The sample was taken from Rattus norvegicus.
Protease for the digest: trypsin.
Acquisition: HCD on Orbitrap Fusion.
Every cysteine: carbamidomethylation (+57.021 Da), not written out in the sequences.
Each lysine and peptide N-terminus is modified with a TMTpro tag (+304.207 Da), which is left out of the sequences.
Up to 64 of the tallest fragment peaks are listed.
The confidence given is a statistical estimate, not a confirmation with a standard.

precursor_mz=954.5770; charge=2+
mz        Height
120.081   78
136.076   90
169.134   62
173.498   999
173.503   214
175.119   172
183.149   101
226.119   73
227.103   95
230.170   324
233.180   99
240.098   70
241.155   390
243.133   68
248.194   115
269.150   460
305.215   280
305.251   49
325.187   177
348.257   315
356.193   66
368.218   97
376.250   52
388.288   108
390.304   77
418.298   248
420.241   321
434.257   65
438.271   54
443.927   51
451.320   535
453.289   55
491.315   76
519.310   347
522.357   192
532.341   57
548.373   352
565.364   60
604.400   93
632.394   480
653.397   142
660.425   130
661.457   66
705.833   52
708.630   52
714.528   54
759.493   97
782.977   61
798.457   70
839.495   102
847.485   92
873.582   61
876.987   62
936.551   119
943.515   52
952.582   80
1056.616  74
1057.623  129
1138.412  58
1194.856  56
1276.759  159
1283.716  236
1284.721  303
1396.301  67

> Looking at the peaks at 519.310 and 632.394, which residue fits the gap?
Peak-to-peak difference 113.084; matches leucine or isoleucine (L/I), residue mass 113.084.

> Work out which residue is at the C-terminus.
Lysine [K].

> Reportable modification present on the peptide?
None.

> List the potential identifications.
DVLPQVLSVMAK
Reliability: 99%

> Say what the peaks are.
305.215: tag ion; 325.187: PQV internal; 420.241: b1; 438.271: VLPQ internal; 451.320: y1; 491.315: a2; 519.310: b2; 522.357: y2; 604.400: a3; 632.394: b3; 653.397: y3; 839.495: y5; 952.582: y6; 1276.759: y9

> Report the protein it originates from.
PNMA family member 8B (Pnma8b, D3ZQN3), residues 394 to 405.